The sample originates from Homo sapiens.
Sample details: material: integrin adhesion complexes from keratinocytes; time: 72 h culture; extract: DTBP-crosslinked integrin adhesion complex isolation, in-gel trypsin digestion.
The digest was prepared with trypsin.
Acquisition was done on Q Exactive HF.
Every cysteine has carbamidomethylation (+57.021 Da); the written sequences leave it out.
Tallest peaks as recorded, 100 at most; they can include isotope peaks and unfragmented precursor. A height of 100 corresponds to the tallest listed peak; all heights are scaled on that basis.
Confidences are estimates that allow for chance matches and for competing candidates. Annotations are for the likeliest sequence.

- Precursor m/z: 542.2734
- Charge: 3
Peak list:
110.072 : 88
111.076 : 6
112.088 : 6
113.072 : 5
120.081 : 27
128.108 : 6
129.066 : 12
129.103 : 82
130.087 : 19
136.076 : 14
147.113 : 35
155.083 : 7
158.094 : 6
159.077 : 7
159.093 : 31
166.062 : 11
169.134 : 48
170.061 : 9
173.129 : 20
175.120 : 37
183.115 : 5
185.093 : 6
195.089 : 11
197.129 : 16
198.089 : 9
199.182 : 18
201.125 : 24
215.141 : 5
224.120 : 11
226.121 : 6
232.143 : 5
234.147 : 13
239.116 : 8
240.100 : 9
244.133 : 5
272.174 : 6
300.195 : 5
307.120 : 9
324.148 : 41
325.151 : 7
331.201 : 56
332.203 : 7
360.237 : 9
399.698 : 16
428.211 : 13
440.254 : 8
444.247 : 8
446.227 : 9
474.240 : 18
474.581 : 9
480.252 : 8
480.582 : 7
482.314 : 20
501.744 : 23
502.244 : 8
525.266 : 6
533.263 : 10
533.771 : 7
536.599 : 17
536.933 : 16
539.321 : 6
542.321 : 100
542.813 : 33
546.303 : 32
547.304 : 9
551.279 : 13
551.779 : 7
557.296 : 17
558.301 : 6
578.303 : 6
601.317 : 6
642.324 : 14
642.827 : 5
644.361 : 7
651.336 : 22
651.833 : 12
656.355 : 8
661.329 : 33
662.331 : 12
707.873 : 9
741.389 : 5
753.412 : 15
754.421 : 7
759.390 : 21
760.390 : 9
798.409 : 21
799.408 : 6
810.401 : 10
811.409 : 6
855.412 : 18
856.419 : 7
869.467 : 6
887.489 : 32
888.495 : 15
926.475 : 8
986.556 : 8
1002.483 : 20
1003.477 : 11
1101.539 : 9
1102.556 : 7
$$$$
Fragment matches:
175.120: y1
232.143: y2
360.237: y3
546.303: y5
661.329: y6
399.698: y7++
855.412: y8
428.211: y8++
1002.483: y9
501.744: y9++
1101.539: y10
551.279: y10++
651.336: y12++
324.148: b2
158.094: y1-NH3
642.324: y12-H2O++
536.599: prec-NH3+++
300.195: internal TVV
110.072: H immonium
112.088: R-NH3 immonium
120.081: F immonium
159.093: W immonium
111.076: H immonium 13C
325.151: b2 13C
502.244: y9++ 13C
536.933: prec-NH3+++ 13C
547.304: y5 13C
551.779: y10++ 13C
642.827: y12-H2O++ 13C
651.833: y12++ 13C
662.331: y6 13C
856.419: y8 13C
Candidate: WHTVVFGHDGEKGR
Match confidence: 99%
Modified residues: none; Calculated monoisotopic mass: 1623.7906 Da; Explained intensity: 37%; Bond coverage: 10 of 13; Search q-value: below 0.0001; Protein match: Laminin subunit alpha-3 (LAMA3, Q16787); Residues: 3068-3081; Organism: Homo sapiens; Measured neutral mass: 1623.798 Da